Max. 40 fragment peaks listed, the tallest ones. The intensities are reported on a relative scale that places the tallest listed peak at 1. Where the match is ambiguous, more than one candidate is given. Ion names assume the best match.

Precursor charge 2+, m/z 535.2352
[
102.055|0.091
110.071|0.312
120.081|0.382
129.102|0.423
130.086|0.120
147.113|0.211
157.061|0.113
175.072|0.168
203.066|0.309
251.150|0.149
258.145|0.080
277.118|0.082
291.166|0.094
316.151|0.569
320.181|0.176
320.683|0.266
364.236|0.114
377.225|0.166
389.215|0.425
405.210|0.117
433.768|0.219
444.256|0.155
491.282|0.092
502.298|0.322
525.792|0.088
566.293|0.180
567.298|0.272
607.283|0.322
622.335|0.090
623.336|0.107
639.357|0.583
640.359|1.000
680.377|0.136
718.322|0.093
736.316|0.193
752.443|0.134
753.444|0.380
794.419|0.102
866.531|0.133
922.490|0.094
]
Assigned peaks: 147.113 y1+ | 291.166 y3+ | 405.210 y4+ | 607.283 y6+ | 736.316 y7+ | 129.102 y1-H2O+ | 130.086 y1-NH3+ | 718.322 y7-H2O+ | 102.055 a1+ | 120.081 immonium F
ID: EGFEAMNSGK
Confidence: 99%
Precursor mass error: +1.2 ppm
Share of listed intensity explained: 23%
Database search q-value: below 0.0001
Protein's organism: Akkermansia muciniphila
Measured neutral mass: 1068.456 Da
Order not fixed by the main ion series: E1-F3, A5-M6, S8-G9
Likely also present: SDLIHINQK, 2+, precursor 534.30. Ions: 203.066 b2+ | 316.151 b3+ | 389.215 y3+ | 502.298 y4+ | 566.293 b5+ | 639.357 y5+ | 752.443 y6+

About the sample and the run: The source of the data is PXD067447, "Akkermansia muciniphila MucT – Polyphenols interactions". Biological source: Akkermansia muciniphila ATCC BAA-835. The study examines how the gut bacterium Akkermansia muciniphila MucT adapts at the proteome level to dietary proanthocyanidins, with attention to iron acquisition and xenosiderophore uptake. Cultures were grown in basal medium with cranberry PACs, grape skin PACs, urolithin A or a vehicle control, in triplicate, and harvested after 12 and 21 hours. Sample details: strain: MucT (ATCC BAA-835); material: cells; medium: basal medium; treatment: vehicle control; time: 21 h. Proteolytic enzyme: trypsin. Data were collected with HCD fragmentation on Orbitrap Exploris 480.